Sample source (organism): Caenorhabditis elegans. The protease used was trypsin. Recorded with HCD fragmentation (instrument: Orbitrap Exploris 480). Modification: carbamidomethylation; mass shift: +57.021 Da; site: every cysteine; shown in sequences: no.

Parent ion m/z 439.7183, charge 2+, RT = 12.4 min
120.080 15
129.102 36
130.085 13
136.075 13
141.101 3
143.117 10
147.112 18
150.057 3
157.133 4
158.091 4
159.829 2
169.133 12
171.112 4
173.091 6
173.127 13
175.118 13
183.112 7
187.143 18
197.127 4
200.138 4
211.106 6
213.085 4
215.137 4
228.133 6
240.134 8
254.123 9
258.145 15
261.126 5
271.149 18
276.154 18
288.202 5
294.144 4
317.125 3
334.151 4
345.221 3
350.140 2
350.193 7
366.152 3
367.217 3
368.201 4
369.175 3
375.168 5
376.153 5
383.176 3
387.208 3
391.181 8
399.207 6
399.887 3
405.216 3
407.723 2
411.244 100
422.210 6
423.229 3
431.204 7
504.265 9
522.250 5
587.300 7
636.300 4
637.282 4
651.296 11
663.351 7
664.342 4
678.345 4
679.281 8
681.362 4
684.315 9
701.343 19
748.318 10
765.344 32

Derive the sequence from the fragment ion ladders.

Precursor m/z = 439.7183, charge = 2+, neutral mass = 877.422 Da.

y-ion ladder, read starting at the C-terminus, from H2O plus a proton (19.018):
y1 147.112: +128.094 = K
y2 276.154: +129.042 = E
y3 391.181: +115.027 = D
y4 504.265: +113.084 = L/I
y5 651.296: +147.031 = M(+15.99)
y6 765.344: +114.048 = N
What is left from the last y ion to MH+: 113.09 = L/I

b ions in order from the N-terminus, measured from a proton (1.007):
b2 228.133: +227.126 = tentatively A + R, or L/I + N, or Q + V, order unknown
b3 375.168: +147.035 = M(+15.99)

We match the spectrum to INM(+15.99)LDEK, calculated mass 877.422 Da. Caveat: nothing in these steps tells L from I.

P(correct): 0.99
Labelled peaks:
129.102,y1-H2O
765.344,y6
701.343,y6-CH4SO
147.112,y1
276.154,y2
258.145,y2-H2O
130.085,y1-NH3
651.296,y5
748.318,y6-NH3
504.265,y4
391.181,y3
431.204,precursor-NH3²⁺
587.300,y5-CH4SO
228.133,b2
211.106,b2-NH3
375.168,b3
376.153,int. M(+15.99)LD
200.138,a2
383.176,y6²⁺